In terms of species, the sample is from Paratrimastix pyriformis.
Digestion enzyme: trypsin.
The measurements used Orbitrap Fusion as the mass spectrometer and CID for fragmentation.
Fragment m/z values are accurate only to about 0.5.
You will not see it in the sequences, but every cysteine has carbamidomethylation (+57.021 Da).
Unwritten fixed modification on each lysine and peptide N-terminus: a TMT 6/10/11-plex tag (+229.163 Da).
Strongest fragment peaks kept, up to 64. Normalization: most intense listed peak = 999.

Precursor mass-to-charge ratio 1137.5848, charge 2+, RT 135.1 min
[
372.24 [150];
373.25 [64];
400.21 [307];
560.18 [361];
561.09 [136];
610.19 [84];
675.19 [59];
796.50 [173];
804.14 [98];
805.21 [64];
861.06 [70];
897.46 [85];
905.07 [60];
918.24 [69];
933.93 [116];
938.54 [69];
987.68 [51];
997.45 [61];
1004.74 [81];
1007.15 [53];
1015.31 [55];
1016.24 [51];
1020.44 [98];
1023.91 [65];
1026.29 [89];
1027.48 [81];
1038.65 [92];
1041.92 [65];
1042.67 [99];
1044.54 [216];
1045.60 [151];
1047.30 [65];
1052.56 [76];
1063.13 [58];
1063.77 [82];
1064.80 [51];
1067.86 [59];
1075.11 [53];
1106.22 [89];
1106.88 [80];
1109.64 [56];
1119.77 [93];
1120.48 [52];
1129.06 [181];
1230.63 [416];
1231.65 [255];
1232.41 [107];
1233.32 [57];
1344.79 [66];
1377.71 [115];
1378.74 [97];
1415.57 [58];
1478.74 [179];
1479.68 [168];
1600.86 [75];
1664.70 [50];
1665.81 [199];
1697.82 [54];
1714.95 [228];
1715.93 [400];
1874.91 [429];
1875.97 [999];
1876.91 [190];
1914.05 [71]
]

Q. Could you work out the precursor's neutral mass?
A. The expression (m/z − 1.00728) × 2 evaluates to 2273.155 Da.

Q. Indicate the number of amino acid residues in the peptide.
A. Length: 18 residues.

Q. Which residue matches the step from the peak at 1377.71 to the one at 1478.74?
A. The distance between the peaks is 101.03, which fits the residue mass of threonine (T), 101.05.

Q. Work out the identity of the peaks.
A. 560.18 y4, 675.19 y5, 1020.44 y8, 1230.63 y10, 1377.71 y11, 1478.74 y12, 1664.70 y14, 1874.91 y16, 400.21 b2, 610.19 b4, 796.50 b6, 897.46 b7, 1044.54 b8, 1714.95 b14, 1914.05 b16, 1697.82 b14-NH3, 372.24 a2, 804.14 y6 or y13++, 561.09 y4 M+1, 1045.60 b8 M+1, 1231.65 y10 M+1, 1378.74 y11 M+1, 1479.68 y12 M+1

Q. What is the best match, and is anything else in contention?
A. GIPLGETFPLSEEDAQWR [99%]

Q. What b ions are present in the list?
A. b2, b4, b6, b7, b8, b14 and b16.